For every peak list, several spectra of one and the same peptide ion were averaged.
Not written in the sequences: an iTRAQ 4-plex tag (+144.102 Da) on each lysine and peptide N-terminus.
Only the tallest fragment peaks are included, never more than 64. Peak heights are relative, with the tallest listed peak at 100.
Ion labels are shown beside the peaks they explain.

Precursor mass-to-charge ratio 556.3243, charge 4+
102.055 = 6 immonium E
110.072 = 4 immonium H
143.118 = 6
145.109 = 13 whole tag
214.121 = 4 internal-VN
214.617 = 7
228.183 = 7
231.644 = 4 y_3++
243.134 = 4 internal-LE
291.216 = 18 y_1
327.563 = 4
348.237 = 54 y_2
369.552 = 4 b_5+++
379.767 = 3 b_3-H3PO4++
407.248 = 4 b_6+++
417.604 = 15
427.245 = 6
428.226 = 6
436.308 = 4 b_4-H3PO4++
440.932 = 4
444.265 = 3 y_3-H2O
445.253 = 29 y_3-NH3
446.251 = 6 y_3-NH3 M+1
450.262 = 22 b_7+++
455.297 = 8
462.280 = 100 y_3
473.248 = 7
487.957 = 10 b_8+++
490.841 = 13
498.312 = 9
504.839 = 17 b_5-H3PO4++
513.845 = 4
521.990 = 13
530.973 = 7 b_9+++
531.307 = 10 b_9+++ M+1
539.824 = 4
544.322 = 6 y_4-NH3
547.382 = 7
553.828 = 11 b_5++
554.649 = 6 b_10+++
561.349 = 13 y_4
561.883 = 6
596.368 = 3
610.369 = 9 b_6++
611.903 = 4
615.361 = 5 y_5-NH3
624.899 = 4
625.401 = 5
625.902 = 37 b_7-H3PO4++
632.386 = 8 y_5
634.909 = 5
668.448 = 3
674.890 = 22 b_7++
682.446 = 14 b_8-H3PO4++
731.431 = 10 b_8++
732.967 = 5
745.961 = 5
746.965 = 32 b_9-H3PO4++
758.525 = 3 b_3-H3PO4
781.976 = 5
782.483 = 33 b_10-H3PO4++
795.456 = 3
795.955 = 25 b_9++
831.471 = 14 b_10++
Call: KKS(+79.97)LHLELEAVNGK
Assignment confidence: 0.99
PTMs: phosphorylation on S3; Cleavages seen: 9 of 13; Protein match: Intersectin-2 (Itsn2, Q9Z0R6); Organism: Mus musculus; Residues the ladder does not order: K1-H5

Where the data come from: The sample comes from Mus musculus. For these spectra the fragmentation method was HCD.